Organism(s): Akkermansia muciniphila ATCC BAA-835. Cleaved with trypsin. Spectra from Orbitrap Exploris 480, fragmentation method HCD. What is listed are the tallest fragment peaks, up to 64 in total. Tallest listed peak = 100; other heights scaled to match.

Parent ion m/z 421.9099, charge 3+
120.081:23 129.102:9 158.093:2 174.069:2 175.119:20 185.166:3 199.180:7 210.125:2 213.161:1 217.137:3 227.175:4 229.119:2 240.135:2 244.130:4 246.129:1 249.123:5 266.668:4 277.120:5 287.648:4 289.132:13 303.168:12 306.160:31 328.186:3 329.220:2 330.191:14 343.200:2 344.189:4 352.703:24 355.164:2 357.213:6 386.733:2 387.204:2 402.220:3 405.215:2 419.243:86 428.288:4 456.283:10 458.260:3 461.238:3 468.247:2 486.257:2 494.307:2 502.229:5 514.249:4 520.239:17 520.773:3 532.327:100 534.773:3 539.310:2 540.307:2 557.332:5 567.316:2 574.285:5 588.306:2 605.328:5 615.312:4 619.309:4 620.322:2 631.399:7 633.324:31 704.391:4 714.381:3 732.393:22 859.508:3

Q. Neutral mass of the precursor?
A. Computed: 1262.708 Da. Method: (m/z − 1.00728) × 3.

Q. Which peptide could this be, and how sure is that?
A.
  FEKDLVIIMR - 99%

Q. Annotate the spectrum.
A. y1 +R (175.119), y2 +M (306.160), y3 +I (419.243), y3(2+) (210.125), y4 +I (532.327), y4(2+) (266.668), y5 +V (631.399), y7 +DL (859.508), y8(2+) +K (494.307), b2 +FE (277.120), b3 +K (405.215), b4 +D (520.239), b5 +L (633.324), b6 +V (732.393), y1-NH3 (158.093), y2-NH3 (289.132), y3-NH3 (402.220), b3-H2O (387.204), b4-H2O (502.229), b5-H2O (615.312), b6-H2O (714.381), a2 (249.123), a5 (605.328), internal LV-CO (185.166), internal II-CO (199.180), internal LV (213.161), internal II (227.175), internal DL (229.119), internal KD (244.130), internal DLV (328.186), internal KDL (357.213), internal KDLV (456.283), internal EKDL (486.257), immonium F (120.081)